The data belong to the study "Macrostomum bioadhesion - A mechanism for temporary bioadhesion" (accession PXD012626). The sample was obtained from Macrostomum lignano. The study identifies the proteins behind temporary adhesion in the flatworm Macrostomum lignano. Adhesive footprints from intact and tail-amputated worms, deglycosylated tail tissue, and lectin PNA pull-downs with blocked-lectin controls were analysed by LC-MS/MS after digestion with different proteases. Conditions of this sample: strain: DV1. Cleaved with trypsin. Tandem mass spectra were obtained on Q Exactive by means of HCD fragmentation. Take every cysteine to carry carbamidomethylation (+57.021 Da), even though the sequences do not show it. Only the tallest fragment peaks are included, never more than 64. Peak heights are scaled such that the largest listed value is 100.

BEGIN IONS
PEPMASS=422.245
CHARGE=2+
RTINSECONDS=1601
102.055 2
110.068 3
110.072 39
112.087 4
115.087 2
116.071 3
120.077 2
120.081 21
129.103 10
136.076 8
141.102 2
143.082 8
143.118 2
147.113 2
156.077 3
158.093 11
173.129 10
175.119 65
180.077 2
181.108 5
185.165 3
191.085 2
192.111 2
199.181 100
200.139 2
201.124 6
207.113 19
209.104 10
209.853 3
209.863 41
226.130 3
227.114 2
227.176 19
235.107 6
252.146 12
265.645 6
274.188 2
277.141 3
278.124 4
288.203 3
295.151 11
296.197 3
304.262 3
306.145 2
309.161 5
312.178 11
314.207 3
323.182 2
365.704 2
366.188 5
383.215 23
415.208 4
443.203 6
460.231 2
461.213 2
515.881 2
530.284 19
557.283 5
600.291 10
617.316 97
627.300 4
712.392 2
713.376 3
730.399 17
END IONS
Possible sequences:
- LLSFAHR - 0.99
Modifications: none
Measured neutral mass: 842.475 Da
Order taken from the database: none
Fragment matches:
- 175.119: y1
- 312.178: y2
- 383.215: y3
- 530.284: y4
- 265.645: y4 2+
- 617.316: y5
- 309.161: y5 2+
- 730.399: y6
- 365.704: y6 2+
- 227.176: b2
- 314.207: b3
- 158.093: y1-NH3
- 295.151: y2-NH3
- 366.188: y3-NH3
- 600.291: y5-NH3
- 712.392: y6-H2O
- 713.376: y6-NH3
- 296.197: b3-H2O
- 199.181: a2
- 173.129: internal LS-CO
- 181.108: internal AH-CO
- 201.124: internal LS
- 207.113: internal SF-CO
- 209.104: internal AH
- 235.107: internal SF
- 306.145: internal SFA
- 443.203: internal SFAH
- 110.072: Imm-H
- 112.087: Imm-R-NH3
- 120.081: Imm-F